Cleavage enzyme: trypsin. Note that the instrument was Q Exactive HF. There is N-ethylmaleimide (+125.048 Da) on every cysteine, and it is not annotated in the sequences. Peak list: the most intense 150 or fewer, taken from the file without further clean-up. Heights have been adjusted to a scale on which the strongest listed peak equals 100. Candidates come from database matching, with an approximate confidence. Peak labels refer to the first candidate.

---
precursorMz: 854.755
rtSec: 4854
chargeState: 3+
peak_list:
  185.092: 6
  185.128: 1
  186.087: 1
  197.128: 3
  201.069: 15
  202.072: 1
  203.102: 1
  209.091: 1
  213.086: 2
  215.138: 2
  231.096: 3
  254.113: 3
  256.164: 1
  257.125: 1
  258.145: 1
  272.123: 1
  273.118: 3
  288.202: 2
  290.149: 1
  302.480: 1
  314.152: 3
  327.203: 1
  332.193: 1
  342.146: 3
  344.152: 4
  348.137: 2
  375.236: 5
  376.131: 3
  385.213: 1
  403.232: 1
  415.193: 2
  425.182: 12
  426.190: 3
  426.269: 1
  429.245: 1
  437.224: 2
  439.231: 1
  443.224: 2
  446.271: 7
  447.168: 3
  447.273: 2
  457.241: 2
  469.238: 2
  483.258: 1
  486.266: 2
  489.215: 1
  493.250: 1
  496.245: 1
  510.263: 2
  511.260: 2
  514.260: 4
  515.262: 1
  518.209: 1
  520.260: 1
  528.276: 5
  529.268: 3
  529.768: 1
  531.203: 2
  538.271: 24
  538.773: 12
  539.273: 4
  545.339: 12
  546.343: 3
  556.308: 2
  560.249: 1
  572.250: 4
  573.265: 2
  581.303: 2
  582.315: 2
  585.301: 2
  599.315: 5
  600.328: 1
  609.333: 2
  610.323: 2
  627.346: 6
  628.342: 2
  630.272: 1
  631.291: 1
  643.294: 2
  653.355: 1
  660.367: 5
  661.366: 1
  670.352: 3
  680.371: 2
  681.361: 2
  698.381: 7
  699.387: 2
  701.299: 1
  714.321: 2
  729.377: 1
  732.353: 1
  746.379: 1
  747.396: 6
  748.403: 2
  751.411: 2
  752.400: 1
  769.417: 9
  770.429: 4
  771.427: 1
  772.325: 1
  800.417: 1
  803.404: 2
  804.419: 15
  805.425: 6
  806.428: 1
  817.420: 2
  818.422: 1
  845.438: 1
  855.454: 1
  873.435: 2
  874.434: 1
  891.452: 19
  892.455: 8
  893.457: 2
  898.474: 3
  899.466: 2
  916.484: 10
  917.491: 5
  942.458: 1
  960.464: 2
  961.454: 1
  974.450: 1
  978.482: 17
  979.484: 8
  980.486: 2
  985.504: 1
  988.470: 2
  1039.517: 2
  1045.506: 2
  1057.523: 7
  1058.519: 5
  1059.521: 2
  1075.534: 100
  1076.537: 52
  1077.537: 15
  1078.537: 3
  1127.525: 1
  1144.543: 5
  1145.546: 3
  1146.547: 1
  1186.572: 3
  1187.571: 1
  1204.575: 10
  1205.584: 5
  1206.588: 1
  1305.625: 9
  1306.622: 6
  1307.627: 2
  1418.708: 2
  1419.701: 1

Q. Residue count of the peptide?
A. 25 residues in total.

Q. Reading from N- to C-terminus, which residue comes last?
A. R (arginine).

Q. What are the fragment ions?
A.
- y_2+ +IR, 288.202
- y_3+ +S, 375.236
- y_4+ +A, 446.271
- y_5+ +V, 545.339
- y_6+ +D, 660.367
- y_7+ +S, 747.396
- y_8+ +G, 804.419
- y_9+ +S, 891.452
- y_10+ +S, 978.482
- y_11+ +P, 1075.534
- y_11++, 538.271
- y_12+ +E, 1204.575
- y_13+ +T, 1305.625
- y_14+ +L, 1418.708
- b_3+ +VAS, 258.145
- b_5+ +GQ, 443.224
- b_6+ +A, 514.260
- b_7+ +L, 627.346
- b_8+ +A, 698.381
- b_9+ +A, 769.417
- b_10+ +F, 916.484
- b_11+ +C, 1144.543
- y_4-NH3+, 429.245
- y_9-H2O+, 873.435
- y_9-H2O++, 437.224
- y_10-H2O+, 960.464
- y_10-NH3+, 961.454
- y_11-H2O+, 1057.523
- y_11-H2O++, 529.268
- y_12-H2O+, 1186.572
- b_6-H2O+, 496.245
- b_7-H2O+, 609.333
- b_7-NH3+, 610.323
- b_8-H2O+, 680.371
- b_8-NH3+, 681.361
- b_9-H2O+, 751.411
- b_10-H2O+, 898.474
- b_10-NH3+, 899.466
- b_11-NH3+, 1127.525
- a_6+, 486.266
- internal PS, 185.092
- internal AL, 185.128
- internal GQ, 186.087
- internal LT-H2O, 197.128
- internal TE-CO, 203.102
- internal TE-H2O, 213.086
- internal LT, 215.138
- internal TE, 231.096
- internal PSS-H2O, 254.113
- internal ALA, 256.164
- internal GQA, 257.125
- internal PSS, 272.123
- internal SGQ, 273.118
- internal AAF, 290.149
- internal CL-CO, 314.152
- internal ALAA, 327.203
- internal CL, 342.146
- internal FC-CO, 348.137
- internal FC, 376.131
- internal LAAF, 403.232
- internal AFC, 447.168
- internal FCL, 489.215
- internal AAFC, 518.209
- internal PSSGSD, 531.203
- internal AFCL, 560.249
- y_4+ isotope, 447.273
- b_6+ isotope, 515.262
- y_11-H2O++ isotope, 529.768
- y_11++ isotope, 538.773
- y_11++ 2nd isotope, 539.273
- y_5+ isotope, 546.343
- y_6+ isotope, 661.366
- b_8+ isotope, 699.387
- y_7+ isotope, 748.403
- y_8+ isotope, 805.425
- y_8+ 2nd isotope, 806.428
- y_9-H2O+ isotope, 874.434
- y_9+ isotope, 892.455
- y_9+ 2nd isotope, 893.457
- b_10+ isotope, 917.491
- y_10+ isotope, 979.484
- y_10+ 2nd isotope, 980.486
- y_11-H2O+ isotope, 1058.519
- y_11-H2O+ 2nd isotope, 1059.521
- y_11+ isotope, 1076.537
- y_11+ 2nd isotope, 1077.537
- y_11+ 3rd isotope, 1078.537
- b_11+ isotope, 1145.546
- b_11+ 2nd isotope, 1146.547
- y_12-H2O+ isotope, 1187.571
- y_12+ isotope, 1205.584
- y_12+ 2nd isotope, 1206.588
- y_13+ isotope, 1306.622
- y_13+ 2nd isotope, 1307.627
- y_14+ isotope, 1419.701

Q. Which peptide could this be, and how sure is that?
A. VASGQALAAFCLTEPSSGSDVASIR - confident

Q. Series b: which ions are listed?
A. b3, b5, b6, b7, b8, b9, b10 and b11.

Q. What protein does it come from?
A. Very long-chain specific acyl-CoA dehydrogenase, mitochondrial (Acadvl, P45953), residues 205 to 229.

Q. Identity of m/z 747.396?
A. What appears at m/z 747.396 is y_7+, namely the last 7 residues (SDVASIR), charge 1+.